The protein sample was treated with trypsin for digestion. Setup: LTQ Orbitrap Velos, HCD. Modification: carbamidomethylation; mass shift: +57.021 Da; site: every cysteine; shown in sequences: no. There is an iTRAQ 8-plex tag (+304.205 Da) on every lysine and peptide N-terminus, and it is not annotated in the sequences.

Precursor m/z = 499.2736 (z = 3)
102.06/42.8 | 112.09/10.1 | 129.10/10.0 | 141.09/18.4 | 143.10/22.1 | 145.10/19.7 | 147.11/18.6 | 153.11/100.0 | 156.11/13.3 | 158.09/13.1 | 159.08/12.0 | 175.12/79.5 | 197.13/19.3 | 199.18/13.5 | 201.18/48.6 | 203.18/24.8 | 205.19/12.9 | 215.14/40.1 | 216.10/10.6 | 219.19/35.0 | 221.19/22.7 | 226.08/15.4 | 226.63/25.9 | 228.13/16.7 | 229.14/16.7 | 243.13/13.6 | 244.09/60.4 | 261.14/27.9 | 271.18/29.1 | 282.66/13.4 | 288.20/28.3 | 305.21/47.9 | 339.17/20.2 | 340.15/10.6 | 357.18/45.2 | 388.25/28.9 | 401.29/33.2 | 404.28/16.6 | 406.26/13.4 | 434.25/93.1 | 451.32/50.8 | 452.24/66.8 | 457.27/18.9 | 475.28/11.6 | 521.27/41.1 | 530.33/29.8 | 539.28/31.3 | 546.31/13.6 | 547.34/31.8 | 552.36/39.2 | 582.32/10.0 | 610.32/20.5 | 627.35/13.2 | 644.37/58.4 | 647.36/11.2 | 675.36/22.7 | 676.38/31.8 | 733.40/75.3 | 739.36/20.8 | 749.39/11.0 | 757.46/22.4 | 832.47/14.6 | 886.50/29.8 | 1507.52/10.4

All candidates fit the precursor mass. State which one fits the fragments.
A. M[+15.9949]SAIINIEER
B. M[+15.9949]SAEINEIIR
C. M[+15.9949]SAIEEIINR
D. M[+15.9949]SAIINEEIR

Which one? B, M[+15.9949]SAEINEIIR. Matched b and y fragment ions: 5 for A, 11 for B, 6 for C and 6 for D.

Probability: 0.99
Peak identities:
mz,ion
175.12,y1
288.20,y2
401.29,y3
530.33,y4
644.37,y5
757.46,y6
886.50,y7
452.24,b1
539.28,b2
610.32,b3
739.36,b4
158.09,y1-NH3
271.18,y2-NH3
627.35,y5-NH3
475.28,b2-CH4SO
521.27,b2-H2O
546.31,b3-CH4SO
675.36,b4-CH4SO
582.32,a3
339.17,int EIN-H2O
357.18,int EIN
102.06,immonium E
112.09,immonium R-NH3
305.21,intact tag